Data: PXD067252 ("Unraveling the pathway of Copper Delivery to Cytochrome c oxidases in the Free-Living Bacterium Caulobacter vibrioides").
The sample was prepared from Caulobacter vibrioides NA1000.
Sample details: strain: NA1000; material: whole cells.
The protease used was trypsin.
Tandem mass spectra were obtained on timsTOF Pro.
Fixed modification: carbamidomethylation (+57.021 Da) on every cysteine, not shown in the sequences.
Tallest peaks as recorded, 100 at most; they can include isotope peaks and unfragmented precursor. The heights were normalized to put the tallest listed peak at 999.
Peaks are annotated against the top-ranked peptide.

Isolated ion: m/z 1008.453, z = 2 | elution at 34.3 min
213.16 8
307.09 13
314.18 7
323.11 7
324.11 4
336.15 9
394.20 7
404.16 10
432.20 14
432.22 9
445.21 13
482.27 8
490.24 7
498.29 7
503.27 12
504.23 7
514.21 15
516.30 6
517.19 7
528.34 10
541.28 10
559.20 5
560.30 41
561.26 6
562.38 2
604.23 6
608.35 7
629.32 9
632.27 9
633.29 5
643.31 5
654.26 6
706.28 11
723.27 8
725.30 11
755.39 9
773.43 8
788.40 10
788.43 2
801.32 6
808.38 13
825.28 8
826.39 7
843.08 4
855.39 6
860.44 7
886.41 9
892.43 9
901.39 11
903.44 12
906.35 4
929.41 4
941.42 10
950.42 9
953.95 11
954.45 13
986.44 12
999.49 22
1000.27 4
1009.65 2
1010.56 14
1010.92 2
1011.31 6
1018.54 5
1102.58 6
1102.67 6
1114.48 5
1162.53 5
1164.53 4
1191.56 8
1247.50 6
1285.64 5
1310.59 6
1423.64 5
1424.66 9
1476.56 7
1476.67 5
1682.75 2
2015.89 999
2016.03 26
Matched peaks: 2015.89: p; 560.30: y4; 432.20: y3; 903.44: y7; 901.39: y16++; 788.40: y6; 941.42: b9; 886.41: y7-NH3; 1162.53: y10
What it could be:
* TLAGCFGFSGDDVEKPCR - 0.90
Mods: only the fixed ones; Matched intensity: 67%; Bonds covered: 7 of 17; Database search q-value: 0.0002; Species: Caulobacter vibrioides; Precursor neutral mass: 2014.891 Da